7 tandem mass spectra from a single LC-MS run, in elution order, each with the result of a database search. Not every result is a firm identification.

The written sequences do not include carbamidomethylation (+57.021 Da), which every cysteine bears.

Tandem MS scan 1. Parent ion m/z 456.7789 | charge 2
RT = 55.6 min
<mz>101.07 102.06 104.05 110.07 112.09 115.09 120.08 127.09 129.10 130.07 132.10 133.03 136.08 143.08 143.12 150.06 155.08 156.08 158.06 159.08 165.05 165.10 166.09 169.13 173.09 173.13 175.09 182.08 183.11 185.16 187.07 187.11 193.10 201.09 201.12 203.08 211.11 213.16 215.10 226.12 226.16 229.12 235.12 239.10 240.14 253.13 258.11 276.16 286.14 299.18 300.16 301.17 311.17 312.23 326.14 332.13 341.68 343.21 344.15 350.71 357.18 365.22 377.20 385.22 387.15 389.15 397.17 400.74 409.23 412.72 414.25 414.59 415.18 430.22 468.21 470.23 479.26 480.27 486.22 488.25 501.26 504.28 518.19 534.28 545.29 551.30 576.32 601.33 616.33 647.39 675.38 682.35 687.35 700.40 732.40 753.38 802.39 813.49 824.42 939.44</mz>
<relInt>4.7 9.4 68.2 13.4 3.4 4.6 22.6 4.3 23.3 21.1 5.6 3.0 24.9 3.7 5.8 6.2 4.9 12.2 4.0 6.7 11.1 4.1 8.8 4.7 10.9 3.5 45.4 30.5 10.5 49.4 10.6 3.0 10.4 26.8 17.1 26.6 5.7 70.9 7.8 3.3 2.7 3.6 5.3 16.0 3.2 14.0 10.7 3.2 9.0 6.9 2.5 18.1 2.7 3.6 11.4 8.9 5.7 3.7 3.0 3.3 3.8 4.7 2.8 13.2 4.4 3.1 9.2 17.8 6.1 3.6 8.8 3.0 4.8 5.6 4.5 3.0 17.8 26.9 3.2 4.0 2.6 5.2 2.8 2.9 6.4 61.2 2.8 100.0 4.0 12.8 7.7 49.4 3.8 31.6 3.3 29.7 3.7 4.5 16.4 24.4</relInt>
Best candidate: VLVPERSI - 0.65; alternatively VLVPSREL - 0.15
Assigned peaks (first sequence): 102.06: imm E | 112.09: imm R-NH3 | 132.10: y1 | 185.16: a2 | 201.12: y2-H2O | 213.16: b2 | 301.17: y5 2+ | 312.23: b3 | 350.71: y6 2+ | 470.23: PERS internal | 504.28: y4 | 601.33: y5 | 700.40: y6 | 813.49: y7

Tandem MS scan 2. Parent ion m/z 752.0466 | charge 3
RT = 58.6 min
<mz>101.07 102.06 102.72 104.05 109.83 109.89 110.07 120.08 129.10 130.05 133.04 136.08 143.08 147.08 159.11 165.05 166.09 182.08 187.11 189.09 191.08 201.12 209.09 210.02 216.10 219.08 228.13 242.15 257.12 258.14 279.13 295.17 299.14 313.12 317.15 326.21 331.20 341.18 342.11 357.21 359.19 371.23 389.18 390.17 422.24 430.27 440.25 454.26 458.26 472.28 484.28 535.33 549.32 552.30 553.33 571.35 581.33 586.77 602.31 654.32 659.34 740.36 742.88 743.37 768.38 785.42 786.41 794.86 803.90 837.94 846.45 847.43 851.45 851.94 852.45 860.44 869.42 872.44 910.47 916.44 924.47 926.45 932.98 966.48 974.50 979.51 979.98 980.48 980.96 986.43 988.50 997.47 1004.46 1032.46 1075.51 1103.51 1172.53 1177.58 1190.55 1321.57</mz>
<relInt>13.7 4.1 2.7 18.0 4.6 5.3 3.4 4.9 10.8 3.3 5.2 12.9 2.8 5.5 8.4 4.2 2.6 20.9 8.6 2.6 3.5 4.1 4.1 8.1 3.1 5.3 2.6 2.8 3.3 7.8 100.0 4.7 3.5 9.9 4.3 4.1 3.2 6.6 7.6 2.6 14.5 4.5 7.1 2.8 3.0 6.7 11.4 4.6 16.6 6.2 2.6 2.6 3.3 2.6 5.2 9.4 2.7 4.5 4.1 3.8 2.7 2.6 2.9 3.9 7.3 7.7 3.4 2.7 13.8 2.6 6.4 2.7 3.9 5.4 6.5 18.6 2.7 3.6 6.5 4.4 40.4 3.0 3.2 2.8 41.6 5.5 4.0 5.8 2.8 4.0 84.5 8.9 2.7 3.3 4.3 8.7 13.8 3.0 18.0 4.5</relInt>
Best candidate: SADRPNVQEPGRVEALQQPY - 0.98
Bond coverage: 8 of 19
Assigned peaks: 101.07: imm Q | 102.06: imm E | 136.08: imm Y | 182.08: y1 | 228.13: VQ internal | 242.15: LQ internal | 257.12: QQ internal | 279.13: y2 | 389.18: y3-H2O | 390.17: y3-NH3 | 654.32: b12 2+ | 768.38: b14 2+ | 803.90: b15 2+ | 851.94: b16-NH3 2+ | 860.44: b16 2+ | 924.47: b17 2+ | 979.98: b18-NH3 2+ | 980.48: b18-NH3 2+ isotope | 988.50: b18 2+ | 997.47: b9

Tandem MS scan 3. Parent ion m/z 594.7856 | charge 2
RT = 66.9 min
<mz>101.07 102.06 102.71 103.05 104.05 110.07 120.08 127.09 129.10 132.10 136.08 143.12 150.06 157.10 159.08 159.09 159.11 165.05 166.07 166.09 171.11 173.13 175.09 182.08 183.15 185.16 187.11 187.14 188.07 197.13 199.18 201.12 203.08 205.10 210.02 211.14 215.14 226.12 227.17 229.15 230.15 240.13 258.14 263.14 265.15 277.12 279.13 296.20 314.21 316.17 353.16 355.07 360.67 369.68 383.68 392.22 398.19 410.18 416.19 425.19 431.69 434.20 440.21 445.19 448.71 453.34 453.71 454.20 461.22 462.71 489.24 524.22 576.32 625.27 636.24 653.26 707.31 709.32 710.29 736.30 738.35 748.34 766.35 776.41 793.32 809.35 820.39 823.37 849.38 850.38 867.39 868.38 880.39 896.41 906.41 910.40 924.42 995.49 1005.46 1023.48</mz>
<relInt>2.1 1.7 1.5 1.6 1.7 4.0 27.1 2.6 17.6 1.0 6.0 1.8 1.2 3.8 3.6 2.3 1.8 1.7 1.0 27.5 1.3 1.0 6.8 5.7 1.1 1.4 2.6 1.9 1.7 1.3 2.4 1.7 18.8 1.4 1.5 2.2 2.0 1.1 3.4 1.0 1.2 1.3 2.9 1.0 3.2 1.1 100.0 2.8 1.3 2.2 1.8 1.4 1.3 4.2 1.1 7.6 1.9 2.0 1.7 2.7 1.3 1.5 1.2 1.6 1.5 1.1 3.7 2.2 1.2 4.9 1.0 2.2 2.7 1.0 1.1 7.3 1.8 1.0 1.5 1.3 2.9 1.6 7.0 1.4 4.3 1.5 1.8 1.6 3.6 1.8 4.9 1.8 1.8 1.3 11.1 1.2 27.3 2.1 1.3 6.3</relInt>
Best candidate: GGTHGNELTGVF - 0.99
Bond coverage: 8 of 11
Assigned peaks: 102.06: imm E | 110.07: imm H | 120.08: imm F | 166.09: y1 | 240.13: TGV-H2O internal | 258.14: TGV internal | 265.15: y2 | 353.16: b4 | 383.68: b8 2+ | 410.18: b5 | 425.19: b9-H2O 2+ | 434.20: b9 2+ | 453.71: b10-H2O 2+ | 454.20: b10-NH3 2+ | 462.71: b10 2+ | 524.22: b6 | 625.27: a7 | 636.24: b7-NH3 | 653.26: b7 | 738.35: a8 | 748.34: b8-H2O | 766.35: b8 | 849.38: b9-H2O | 867.39: b9 | 906.41: b10-H2O | 924.42: b10 | 995.49: a11 | 1023.48: b11

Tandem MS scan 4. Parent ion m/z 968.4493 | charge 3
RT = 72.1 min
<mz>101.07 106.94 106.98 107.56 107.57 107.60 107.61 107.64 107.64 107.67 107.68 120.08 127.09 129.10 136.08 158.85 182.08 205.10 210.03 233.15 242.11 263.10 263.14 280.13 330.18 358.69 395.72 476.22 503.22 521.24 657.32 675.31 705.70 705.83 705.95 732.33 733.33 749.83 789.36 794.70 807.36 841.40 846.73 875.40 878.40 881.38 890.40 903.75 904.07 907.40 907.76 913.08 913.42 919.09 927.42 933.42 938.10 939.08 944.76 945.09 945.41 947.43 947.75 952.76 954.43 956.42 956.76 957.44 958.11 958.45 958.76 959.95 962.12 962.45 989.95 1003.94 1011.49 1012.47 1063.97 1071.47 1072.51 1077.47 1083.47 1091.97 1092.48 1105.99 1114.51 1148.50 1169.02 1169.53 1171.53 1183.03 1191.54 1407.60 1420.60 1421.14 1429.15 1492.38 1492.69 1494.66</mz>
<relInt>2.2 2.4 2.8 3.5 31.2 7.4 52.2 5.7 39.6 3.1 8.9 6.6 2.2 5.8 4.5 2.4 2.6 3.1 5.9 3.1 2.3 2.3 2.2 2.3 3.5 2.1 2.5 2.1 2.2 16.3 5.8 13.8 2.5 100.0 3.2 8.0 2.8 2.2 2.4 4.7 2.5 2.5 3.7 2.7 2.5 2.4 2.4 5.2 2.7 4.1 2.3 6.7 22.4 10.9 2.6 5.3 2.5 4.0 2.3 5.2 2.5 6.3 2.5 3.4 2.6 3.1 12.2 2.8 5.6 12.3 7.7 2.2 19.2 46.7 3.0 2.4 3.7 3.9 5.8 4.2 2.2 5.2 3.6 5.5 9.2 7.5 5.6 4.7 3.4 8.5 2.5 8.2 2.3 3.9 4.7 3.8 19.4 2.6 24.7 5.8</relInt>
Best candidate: no confident match

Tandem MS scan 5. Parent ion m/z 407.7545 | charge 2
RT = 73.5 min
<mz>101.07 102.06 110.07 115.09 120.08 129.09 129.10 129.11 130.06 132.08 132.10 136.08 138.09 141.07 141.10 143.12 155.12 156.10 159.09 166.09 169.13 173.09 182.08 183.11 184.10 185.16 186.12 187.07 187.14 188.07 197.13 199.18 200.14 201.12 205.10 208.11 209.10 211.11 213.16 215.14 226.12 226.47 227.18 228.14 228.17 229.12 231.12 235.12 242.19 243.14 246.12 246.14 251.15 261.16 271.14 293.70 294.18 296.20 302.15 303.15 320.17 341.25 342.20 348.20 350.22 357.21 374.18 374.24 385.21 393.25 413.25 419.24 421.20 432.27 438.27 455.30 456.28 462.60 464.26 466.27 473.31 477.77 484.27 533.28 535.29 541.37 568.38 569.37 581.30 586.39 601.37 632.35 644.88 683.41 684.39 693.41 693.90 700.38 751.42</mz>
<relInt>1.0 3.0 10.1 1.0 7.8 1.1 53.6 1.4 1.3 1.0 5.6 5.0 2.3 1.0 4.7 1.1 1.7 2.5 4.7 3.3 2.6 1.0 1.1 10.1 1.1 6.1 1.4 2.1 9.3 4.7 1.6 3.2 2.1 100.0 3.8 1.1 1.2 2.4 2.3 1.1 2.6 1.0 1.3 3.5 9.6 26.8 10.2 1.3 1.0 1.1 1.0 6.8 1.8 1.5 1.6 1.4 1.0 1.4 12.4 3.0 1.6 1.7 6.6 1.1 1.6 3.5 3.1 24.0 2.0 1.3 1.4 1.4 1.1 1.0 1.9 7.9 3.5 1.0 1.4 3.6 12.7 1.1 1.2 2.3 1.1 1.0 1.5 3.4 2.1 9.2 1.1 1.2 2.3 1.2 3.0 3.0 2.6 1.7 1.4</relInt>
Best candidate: DLLVKNL - 0.90
Bond coverage: 5 of 6
Assigned peaks: 132.10: y1 | 185.16: LV-CO internal | 199.18: LL-CO internal | 201.12: a2 | 211.11: b2-H2O | 213.16: LV internal | 227.18: LL internal | 228.14: y2-H2O | 228.17: VK internal | 229.12: b2 | 243.14: KN internal | 246.14: y2 | 293.70: y5 2+ | 341.25: LVK internal | 342.20: b3 | 357.21: y3-NH3 | 374.24: y3 | 455.30: y4-H2O | 456.28: y4-NH3 | 473.31: y4 | 541.37: a5 | 569.37: b5 | 586.39: y5 | 683.41: b6

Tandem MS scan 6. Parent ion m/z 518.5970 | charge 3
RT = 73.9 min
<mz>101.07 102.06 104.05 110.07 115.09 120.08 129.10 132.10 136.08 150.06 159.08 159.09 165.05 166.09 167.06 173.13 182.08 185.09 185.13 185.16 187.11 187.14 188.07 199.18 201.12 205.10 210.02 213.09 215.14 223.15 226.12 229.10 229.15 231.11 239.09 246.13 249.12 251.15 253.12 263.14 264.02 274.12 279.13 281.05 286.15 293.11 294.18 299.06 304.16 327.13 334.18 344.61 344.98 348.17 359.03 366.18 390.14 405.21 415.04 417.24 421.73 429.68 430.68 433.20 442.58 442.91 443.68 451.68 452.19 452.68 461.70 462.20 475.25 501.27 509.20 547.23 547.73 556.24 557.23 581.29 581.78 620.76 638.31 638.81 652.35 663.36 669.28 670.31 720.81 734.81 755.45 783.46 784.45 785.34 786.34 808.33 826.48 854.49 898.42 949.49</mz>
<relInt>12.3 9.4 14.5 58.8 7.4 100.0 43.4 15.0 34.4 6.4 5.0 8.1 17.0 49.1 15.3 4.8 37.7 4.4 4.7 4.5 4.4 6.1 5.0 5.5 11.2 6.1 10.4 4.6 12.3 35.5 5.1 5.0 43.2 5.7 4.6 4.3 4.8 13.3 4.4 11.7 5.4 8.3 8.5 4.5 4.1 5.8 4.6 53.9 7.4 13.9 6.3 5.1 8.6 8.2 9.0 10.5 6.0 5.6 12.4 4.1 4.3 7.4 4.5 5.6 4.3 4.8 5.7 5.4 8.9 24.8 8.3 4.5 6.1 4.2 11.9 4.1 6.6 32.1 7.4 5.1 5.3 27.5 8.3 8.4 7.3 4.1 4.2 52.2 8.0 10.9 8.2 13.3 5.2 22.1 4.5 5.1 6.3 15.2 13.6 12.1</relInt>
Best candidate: unidentified

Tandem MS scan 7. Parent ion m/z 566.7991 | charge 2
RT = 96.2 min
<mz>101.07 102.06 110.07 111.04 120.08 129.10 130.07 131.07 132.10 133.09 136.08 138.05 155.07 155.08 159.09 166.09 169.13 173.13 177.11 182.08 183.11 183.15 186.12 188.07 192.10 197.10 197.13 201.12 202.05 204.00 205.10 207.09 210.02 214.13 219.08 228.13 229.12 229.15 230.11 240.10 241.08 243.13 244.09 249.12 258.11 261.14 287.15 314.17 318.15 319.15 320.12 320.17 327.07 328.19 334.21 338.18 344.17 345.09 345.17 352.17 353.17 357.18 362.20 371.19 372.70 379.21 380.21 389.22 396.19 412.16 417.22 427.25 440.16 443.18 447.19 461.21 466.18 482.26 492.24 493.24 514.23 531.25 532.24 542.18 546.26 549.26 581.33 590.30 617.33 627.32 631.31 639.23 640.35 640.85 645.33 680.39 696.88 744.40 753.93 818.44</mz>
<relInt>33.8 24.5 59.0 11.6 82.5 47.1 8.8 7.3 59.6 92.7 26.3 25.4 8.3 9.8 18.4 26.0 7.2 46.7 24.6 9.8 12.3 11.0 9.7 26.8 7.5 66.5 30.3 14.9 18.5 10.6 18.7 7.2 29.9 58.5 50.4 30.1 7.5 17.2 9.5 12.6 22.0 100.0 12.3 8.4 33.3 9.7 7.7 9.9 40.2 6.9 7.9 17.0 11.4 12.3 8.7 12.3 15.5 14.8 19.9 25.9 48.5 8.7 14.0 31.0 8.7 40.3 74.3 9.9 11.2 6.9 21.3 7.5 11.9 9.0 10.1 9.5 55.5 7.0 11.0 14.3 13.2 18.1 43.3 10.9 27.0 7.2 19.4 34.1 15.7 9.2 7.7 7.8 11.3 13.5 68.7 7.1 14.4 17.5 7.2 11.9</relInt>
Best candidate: AM[Oxidation]VVDIVQEL - 0.99
Bond coverage: 8 of 9
Assigned peaks: 101.07: imm Q | 102.06: imm E | 132.10: y1 | 155.08: b2-CH4SO | 219.08: b2 | 243.13: y2-H2O | 261.14: y2 | 314.17: VVD internal | 318.15: b3 | 328.19: VDI internal | 357.18: VQE internal | 371.19: y3-H2O | 389.22: a4 | 417.22: b4 | 427.25: VVDI internal | 461.21: M[Oxidation]VVD internal | 514.23: b5-H2O | 532.24: b5 | 581.33: b6-CH4SO | 617.33: a6 | 627.32: b6-H2O | 645.33: b6 | 744.40: b7

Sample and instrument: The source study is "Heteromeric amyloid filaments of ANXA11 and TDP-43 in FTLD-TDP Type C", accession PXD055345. The sample was prepared from Homo sapiens. Sample conditions: material: prefrontal cortex, sarkosyl-insoluble filament extract; clinical group: FTLD-TDP type C; extract: sarkosyl-insoluble, chymotrypsin digest; fraction: 2. Proteins were cut into peptides with chymotrypsin. MS2 spectra: HCD, acquired on Q Exactive Plus.